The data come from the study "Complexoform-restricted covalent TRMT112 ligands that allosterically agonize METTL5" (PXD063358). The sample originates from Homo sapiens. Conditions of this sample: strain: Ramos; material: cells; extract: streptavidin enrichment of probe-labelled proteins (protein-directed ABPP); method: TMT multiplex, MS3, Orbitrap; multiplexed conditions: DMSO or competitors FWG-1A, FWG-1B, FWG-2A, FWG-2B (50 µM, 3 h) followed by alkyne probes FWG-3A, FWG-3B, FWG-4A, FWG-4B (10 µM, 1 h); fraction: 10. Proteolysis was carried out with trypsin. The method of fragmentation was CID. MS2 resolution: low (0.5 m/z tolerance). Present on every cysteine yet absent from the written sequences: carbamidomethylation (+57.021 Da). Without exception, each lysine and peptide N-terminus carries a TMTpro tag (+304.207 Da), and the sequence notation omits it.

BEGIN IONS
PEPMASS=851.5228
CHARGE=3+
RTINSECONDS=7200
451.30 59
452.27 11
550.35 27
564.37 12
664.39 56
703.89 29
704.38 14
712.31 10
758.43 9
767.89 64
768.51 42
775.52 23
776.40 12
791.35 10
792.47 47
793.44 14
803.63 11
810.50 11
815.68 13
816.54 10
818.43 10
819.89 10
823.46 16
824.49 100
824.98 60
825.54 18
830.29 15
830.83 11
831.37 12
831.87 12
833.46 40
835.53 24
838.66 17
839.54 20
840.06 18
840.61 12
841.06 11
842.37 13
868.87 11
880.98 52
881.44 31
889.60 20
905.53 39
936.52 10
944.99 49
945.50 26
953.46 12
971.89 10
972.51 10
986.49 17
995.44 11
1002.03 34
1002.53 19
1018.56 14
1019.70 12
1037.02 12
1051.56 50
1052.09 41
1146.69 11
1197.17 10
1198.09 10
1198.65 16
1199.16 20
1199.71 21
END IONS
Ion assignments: y1+ 451.30, y2+ 550.35, y3+ 664.39, y4+ 792.47, y5+ 905.53, y6+ 1018.56, y7+ 1146.69, b7++ 703.89, b8++ 767.89, b9++ 824.49, b10++ 880.98, b11++ 944.99, b12++ 1002.03, b13++ 1051.56, y1+ iso1 452.27, y4+ iso1 793.44
Potential peptides:
- KELEGLQQLLQNVK (99%)
Modified residues: only the fixed ones; Calculated mass: 2551.5519 Da; Mass error: -2.1 ppm; Bonds covered: 7 of 13; Protein match: Golgin subfamily A member 3 (GOLGA3, Q08378); Species: Homo sapiens; Precursor neutral mass: 2551.547 Da; Order not fixed by the main ion series: K1-Q7